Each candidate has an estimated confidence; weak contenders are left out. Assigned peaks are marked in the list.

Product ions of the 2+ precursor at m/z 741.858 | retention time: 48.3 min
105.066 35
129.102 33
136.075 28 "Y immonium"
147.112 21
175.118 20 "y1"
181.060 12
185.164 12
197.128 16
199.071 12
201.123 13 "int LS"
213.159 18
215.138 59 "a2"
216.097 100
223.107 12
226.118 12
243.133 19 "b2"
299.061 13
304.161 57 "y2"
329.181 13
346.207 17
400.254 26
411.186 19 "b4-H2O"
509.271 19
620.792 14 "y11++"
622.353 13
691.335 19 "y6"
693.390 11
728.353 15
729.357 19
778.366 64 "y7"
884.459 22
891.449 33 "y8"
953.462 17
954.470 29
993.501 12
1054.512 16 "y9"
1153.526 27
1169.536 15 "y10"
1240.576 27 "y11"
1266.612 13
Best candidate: EIADYLSSGKDER
Probability: 0.99
Modifications: none; Calculated monoisotopic mass: 1481.6998 Da; Matched intensity: 42%; Cleavages seen: 8 of 12; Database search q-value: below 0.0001; Source protein: IST1 homolog (IST1, A0A671TQV3); Residues: 39-51

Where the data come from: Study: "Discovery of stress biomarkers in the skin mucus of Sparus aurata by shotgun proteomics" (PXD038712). The biological source of the sample is Sparus aurata. Sample details: material: skin mucus; treatment: hypoxia. The peptides result from digestion with trypsin. Recorded on Q Exactive.